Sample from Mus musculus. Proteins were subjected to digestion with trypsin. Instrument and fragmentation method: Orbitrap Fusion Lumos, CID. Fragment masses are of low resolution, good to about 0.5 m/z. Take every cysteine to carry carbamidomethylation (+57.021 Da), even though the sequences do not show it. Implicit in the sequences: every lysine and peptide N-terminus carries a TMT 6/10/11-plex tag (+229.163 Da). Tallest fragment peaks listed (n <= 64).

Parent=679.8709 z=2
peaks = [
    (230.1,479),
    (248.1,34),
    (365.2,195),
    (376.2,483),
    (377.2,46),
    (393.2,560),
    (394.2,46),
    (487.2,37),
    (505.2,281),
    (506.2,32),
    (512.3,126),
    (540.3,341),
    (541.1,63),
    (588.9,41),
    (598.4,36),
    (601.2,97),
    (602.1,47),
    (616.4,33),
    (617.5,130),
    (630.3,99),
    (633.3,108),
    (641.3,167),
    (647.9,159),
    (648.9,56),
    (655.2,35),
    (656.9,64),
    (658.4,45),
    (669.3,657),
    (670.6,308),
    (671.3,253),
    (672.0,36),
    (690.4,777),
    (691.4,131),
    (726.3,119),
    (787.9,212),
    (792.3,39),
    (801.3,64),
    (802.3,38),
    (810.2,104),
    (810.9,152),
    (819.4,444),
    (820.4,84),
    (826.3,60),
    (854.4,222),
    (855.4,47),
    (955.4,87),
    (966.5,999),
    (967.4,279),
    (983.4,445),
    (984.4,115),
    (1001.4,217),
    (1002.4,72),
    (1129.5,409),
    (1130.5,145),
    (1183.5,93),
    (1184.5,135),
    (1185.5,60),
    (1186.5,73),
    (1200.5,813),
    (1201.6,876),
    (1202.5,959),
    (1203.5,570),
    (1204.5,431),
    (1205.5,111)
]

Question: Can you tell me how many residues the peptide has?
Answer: 7 residues.

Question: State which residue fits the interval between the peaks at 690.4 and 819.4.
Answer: The spacing of 129.0 matches glutamate (E), whose residue mass is 129.0.

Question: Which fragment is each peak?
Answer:
365.2 a1
376.2 y1
377.2 y1 isotope
393.2 b1
394.2 b1 isotope
487.2 y2-H2O
505.2 y2
506.2 y2 isotope
512.3 a2
540.3 b2
541.1 b2 isotope
616.4 y3-NH3
633.3 y3
641.3 a3
669.3 b3
670.6 prec-H2O++
690.4 y4
691.4 y4 isotope
726.3 b4
801.3 y5-H2O
819.4 y5
820.4 y5 isotope
826.3 a5
854.4 b5
855.4 b5 isotope
955.4 a6
966.5 y6
967.4 y6 isotope
983.4 b6
984.4 b6 isotope

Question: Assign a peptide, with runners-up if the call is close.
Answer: YFEGQEK
Reliability: 0.99
Alternative assignments: n/a

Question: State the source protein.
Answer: Collagen alpha-2(IV) chain (Col4a2, P08122), residues 1514 to 1520.

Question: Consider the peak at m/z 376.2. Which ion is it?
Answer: m/z 376.2 is labelled y1, which refers to the last residue (K), charge 1+.

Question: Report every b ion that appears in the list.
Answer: b1, b2, b3, b4, b5 and b6.